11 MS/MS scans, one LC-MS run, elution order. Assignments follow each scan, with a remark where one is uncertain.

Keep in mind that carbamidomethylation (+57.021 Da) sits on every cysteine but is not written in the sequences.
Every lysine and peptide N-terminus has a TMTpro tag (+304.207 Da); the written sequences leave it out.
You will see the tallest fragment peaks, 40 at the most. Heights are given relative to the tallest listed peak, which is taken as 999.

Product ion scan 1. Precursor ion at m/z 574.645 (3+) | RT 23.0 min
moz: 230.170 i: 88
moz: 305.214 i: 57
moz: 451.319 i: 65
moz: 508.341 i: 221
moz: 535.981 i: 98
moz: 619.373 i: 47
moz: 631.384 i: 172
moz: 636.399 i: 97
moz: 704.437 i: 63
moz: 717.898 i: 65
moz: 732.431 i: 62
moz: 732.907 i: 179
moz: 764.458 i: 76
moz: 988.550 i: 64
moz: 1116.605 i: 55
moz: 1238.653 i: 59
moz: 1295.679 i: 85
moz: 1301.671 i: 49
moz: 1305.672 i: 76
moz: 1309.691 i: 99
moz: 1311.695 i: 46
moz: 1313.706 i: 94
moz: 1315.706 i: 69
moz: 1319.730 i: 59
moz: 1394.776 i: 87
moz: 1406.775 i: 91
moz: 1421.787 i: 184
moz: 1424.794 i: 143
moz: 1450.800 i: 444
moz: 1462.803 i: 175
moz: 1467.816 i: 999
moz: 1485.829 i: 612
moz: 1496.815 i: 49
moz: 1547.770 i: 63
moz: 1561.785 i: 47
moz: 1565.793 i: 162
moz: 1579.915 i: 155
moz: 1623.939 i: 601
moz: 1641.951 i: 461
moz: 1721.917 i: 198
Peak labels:
451.319  y1
508.341  y2
636.399  y3
764.458  y4
619.373  y3-NH3
631.384  b3-H3PO4
732.431  b4-H3PO4
988.550  b6-H3PO4
1116.605  b7-H3PO4
1721.917  precursor
305.214  tag ion
ID: RTS(+79.97)TQQQGK
Certainty: weak, 45%
Competing matches: RTST(+79.97)QQQGK (very weak, 30%); RT(+79.97)STQQQGK (very weak, 10%)

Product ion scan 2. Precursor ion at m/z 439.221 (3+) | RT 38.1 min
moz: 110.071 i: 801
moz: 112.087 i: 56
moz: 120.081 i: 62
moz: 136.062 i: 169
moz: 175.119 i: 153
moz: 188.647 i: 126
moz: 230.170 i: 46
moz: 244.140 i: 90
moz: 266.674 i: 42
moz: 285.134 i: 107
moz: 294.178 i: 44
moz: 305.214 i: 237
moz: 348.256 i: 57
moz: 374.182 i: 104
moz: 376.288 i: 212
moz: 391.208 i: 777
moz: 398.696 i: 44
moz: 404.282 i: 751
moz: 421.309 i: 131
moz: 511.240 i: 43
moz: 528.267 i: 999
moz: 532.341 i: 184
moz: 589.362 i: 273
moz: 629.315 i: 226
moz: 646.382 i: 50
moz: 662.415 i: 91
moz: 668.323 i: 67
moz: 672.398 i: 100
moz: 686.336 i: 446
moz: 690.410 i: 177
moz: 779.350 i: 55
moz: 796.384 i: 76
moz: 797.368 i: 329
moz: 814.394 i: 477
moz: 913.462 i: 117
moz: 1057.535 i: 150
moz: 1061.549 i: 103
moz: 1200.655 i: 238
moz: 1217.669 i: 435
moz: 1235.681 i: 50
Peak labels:
175.119  y1
404.282  b1
532.341  b2
589.362  b3
690.410  b4
244.140  y2-H3PO4
391.208  y3-H3PO4
528.267  y4-H3PO4
629.315  y5-H3PO4
686.336  y6-H3PO4
814.394  y7-H3PO4
672.398  b4-H2O
376.288  a1
662.415  a4
285.134  int(HF)
110.071  imm H
112.087  imm R-NH3
120.081  imm F
305.214  tag ion
ID: VQGTHFS(+79.97)R
Certainty: very strong, 99%

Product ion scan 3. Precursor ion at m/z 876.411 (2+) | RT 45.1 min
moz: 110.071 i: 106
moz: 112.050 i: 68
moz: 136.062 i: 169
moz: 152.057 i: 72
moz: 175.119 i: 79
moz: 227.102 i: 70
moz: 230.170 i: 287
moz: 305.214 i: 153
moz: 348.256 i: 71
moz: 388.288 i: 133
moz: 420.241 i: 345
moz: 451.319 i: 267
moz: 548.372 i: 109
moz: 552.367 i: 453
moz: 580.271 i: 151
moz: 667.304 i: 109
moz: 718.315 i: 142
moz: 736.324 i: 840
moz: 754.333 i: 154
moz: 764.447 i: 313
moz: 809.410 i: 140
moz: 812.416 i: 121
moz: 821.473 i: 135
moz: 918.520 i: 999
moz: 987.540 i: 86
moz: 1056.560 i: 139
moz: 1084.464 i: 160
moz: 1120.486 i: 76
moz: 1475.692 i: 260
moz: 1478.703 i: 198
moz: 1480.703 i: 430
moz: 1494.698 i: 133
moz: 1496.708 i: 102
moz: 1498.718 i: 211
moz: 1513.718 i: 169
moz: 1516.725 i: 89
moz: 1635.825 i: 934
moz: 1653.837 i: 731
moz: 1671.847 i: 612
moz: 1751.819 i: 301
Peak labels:
451.319  y1
552.367  y2
764.447  y4
821.473  y5
918.520  y6
420.241  b1
580.271  b2
667.304  b3
987.540  y7-H3PO4
736.324  b4-H3PO4
1751.819  precursor
305.214  tag ion
ID: DCSS(+79.97)PGPDTK
Certainty: very strong, 99%

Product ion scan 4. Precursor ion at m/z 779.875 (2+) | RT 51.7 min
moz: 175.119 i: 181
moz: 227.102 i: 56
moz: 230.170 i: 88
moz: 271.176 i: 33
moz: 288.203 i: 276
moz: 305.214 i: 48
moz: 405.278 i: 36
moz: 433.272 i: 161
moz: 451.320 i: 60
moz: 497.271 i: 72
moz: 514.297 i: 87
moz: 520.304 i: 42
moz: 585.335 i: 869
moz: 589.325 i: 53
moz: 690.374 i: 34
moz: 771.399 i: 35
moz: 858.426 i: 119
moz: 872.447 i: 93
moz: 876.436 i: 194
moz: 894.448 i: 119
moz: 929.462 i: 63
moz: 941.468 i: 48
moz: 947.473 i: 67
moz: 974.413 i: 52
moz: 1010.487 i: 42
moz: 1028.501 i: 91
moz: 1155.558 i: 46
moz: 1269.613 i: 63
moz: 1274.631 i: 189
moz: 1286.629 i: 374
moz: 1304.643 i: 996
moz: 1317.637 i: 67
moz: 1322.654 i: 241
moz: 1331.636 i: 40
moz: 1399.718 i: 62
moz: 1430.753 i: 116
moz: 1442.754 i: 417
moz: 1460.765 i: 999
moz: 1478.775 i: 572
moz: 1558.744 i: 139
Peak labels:
175.119  y1
288.203  y2
514.297  y4
585.335  y5
771.399  y7
872.447  y8
433.272  b1
520.304  b2
974.413  b6
271.176  y2-NH3
497.271  y4-NH3
941.468  y9-H3PO4
1028.501  y10-H3PO4
589.325  b3-H3PO4
690.374  b4-H3PO4
876.436  b6-H3PO4
947.473  b7-H3PO4
405.278  a1
1558.744  precursor
305.214  tag ion
ID: QSS(+79.97)TADAPELR
Certainty: very strong, 98%

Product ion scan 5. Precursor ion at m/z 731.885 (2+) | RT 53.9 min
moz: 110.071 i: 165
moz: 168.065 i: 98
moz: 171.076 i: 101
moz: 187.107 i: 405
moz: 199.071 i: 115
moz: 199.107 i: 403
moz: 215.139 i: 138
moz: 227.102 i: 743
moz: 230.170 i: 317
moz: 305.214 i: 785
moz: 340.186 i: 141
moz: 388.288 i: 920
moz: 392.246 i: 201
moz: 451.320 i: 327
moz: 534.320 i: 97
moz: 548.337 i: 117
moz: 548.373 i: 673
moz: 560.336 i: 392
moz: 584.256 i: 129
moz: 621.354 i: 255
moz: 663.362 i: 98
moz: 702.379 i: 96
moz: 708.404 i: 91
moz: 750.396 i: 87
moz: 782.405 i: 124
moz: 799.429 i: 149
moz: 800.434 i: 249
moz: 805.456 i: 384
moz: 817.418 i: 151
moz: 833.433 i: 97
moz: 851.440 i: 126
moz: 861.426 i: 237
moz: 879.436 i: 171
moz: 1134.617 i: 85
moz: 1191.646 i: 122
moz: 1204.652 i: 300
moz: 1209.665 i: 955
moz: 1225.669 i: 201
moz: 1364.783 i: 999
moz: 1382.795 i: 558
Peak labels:
451.320  y1
548.373  y2
708.404  y3
805.456  y4
392.246  b1
560.336  b3-H3PO4
817.418  b5-H3PO4
305.214  tag ion
ID: SVS(+79.97)PCPK
Certainty: very strong, 99%

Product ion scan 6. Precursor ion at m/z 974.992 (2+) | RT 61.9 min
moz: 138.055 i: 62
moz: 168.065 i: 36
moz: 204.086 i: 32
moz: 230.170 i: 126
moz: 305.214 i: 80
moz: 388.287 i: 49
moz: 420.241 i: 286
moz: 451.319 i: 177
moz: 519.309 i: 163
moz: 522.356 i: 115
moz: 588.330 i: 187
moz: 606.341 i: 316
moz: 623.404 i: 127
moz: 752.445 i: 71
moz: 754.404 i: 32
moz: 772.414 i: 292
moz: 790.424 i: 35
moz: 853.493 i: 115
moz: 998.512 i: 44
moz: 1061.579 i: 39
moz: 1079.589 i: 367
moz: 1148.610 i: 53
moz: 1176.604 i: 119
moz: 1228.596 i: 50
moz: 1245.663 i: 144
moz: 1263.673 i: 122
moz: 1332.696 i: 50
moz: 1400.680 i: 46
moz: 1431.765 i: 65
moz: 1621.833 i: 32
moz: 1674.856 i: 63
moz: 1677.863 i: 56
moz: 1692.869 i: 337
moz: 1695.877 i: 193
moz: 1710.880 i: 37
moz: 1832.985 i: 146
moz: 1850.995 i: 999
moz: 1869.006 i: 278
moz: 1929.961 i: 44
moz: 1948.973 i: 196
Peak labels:
451.319  y1
522.356  y2
623.404  y3
752.445  y4
853.493  y5
1079.589  y7
420.241  b1
519.309  b2
606.341  b3
1061.579  y7-H2O
1148.610  y8-H3PO4
1245.663  y9-H3PO4
1332.696  y10-H3PO4
1431.765  y11-H3PO4
588.330  b3-H2O
772.414  b5-H3PO4
998.512  b7-H3PO4
1228.596  b9-H3PO4
1400.680  b11-H3PO4
1948.973  precursor
305.214  tag ion
ID: DVSPS(+79.97)PETETAK
Certainty: very strong, 98%

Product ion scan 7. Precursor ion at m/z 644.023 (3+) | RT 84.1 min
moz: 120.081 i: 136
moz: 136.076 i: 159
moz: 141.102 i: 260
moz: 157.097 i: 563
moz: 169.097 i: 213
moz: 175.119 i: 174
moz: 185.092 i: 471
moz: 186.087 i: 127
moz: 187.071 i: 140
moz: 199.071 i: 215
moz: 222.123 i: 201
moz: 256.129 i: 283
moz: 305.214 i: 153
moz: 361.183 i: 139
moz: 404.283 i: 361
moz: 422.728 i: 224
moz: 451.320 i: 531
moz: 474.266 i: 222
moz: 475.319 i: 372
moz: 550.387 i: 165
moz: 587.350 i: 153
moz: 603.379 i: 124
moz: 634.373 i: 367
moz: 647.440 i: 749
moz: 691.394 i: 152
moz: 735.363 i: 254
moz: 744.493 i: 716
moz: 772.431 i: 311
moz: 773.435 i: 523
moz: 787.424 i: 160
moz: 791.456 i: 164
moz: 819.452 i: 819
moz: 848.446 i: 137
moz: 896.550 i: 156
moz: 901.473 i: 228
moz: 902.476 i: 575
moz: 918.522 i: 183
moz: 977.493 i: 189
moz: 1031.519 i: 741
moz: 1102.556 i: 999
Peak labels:
451.320  y1
550.387  y2
647.440  y3
744.493  y4
634.373  b3
691.394  b4
819.452  b5
918.522  b6
791.456  a5
305.214  tag ion
ID: DLTGQVST(+79.97)PPVK
Certainty: weak, 60%
Competing matches: DLTGQVS(+79.97)TPPVK (very weak, 35%)

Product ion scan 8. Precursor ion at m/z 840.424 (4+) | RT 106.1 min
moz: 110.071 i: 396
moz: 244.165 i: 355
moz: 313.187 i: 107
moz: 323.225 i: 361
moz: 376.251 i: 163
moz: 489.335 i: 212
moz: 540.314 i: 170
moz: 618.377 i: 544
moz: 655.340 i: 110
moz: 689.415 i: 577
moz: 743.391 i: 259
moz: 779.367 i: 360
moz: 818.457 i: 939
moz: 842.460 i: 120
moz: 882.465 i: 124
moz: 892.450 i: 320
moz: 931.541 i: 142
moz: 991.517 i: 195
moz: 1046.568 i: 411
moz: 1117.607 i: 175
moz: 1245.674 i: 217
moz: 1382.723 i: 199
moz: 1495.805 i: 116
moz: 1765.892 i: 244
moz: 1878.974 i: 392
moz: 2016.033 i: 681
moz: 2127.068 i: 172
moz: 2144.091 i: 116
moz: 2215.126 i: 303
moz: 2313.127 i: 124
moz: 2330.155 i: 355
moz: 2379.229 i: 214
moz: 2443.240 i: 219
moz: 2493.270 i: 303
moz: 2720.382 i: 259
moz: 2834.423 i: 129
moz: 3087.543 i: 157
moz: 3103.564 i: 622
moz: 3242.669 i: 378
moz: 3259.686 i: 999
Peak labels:
376.251  b1
489.335  b2
618.377  b3
689.415  b4
818.457  b5
931.541  b6
1046.568  b7
1117.607  b8
1245.674  b9
1382.723  b10
1495.805  b11
1765.892  y13-H3PO4
1878.974  y14-H3PO4
2016.033  y15-H3PO4
2144.091  y16-H3PO4
2215.126  y17-H3PO4
2330.155  y18-H3PO4
2443.240  y19-H3PO4
110.071  imm H
ID: ALEAELDAQHLSETFDNIDNLS(+79.97)PK
Certainty: strong, 85%

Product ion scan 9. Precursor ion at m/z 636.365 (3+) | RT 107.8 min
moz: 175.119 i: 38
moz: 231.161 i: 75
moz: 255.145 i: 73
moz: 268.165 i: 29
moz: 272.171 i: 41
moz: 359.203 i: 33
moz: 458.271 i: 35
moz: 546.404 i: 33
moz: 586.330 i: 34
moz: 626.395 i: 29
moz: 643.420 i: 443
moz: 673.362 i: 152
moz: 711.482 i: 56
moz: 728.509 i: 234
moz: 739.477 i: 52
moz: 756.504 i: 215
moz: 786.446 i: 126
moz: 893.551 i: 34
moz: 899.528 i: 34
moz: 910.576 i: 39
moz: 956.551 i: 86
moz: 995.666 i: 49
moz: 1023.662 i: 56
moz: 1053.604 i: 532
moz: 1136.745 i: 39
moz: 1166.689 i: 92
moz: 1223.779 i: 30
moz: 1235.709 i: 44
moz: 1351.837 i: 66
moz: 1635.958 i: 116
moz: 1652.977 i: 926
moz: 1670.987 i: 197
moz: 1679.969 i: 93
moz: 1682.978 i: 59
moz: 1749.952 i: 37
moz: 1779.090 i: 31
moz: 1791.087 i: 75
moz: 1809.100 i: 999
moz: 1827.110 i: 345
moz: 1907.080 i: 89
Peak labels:
175.119  y1
272.171  y2
359.203  y3
458.271  y4
586.330  y5
673.362  y6
786.446  y7
899.528  y8
956.551  y9
1053.604  y10
1166.689  y11
231.161  b1++
255.145  y2-NH3
1235.709  y12-H3PO4
643.420  b3-H3PO4
756.504  b4-H3PO4
910.576  b6-H3PO4
1023.662  b7-H3PO4
1136.745  b8-H3PO4
1223.779  b9-H3PO4
1351.837  b10-H3PO4
546.404  a2
1907.080  precursor
268.165  int(LPG)
ID: RLS(+79.97)LPGLLSQVSPR
Certainty: very strong, 99%

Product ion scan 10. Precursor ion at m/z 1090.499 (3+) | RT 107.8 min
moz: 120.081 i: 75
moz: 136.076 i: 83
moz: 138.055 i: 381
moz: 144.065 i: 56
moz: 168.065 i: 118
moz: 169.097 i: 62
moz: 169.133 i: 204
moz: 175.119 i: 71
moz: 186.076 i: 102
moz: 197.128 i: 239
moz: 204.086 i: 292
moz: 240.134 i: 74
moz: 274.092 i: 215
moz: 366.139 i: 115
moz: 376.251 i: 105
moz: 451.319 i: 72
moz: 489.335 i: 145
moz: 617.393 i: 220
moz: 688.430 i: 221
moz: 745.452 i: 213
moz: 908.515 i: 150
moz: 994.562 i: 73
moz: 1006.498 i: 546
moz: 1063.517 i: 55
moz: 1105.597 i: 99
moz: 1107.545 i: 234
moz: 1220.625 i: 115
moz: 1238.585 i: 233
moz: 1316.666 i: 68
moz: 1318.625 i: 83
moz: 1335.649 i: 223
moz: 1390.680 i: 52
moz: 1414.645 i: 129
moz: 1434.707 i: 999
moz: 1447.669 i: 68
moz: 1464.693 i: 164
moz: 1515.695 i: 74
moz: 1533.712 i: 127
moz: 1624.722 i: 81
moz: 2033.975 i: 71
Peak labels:
175.119  y1
1006.498  y9
1107.545  y10
1238.585  y11
1434.707  y13
376.251  b1
489.335  b2
617.393  b3
688.430  b4
745.452  b5
908.515  b6
1105.597  b8-H3PO4
1220.625  b9-H3PO4
1335.649  b10-H3PO4
1464.693  b11-H3PO4
1624.722  b12-H3PO4
169.133  int(PV-CO)
197.128  int(PV)
136.076  imm Y
ID: AIQAGYS(+79.97)QDDECIPVMTPSNMTSTIR
Certainty: very strong, 99%

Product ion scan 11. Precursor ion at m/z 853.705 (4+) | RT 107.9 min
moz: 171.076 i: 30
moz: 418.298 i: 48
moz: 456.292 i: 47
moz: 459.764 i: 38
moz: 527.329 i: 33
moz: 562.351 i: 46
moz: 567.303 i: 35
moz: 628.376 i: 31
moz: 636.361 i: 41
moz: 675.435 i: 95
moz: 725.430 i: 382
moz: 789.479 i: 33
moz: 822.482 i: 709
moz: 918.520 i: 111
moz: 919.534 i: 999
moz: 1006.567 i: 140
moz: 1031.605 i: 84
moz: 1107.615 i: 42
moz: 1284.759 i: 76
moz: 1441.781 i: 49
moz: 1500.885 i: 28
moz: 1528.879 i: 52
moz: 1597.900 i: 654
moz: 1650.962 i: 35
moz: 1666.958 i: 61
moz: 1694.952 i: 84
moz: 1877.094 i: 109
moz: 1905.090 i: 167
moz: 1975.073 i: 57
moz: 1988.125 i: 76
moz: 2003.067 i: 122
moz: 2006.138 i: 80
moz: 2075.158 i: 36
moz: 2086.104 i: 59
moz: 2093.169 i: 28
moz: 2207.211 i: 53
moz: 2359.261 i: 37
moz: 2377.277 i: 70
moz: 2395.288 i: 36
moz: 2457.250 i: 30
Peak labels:
456.292  y4
527.329  y5
628.376  y6
725.430  y7
822.482  y8
919.534  y9
1006.567  y10
1107.615  y11
418.298  b1
562.351  b3
675.435  b4
789.479  b5
918.520  b6
1031.605  b7
1284.759  b9
1528.879  b11
2003.067  b15
1597.900  b12-H3PO4
1694.952  b13-H3PO4
1905.090  b15-H3PO4
2006.138  b16-H3PO4
2086.104  b16-H2O
2093.169  b17-H3PO4
2207.211  b18-H3PO4
2395.288  b20-H3PO4
1500.885  a11
1975.073  a15
ID: LSGINEIPRPFS(+79.97)PPITSNTSPPPTAPLAR
Certainty: very strong, 98%

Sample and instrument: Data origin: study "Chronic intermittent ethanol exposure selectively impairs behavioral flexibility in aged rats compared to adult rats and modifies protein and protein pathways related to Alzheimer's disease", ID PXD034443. The biological material was derived from Rattus norvegicus. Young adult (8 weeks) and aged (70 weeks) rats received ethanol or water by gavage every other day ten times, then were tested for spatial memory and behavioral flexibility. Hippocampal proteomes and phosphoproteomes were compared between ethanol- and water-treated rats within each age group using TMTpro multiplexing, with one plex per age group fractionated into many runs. Sample conditions: material: hippocampus; time: young adult (8 weeks old at start); extract: phosphopeptide enrichment; tmt mix: ethanol gavage and water gavage rats; fraction: 3. Digestion: trypsin. Instrument for these spectra: Q Exactive HF.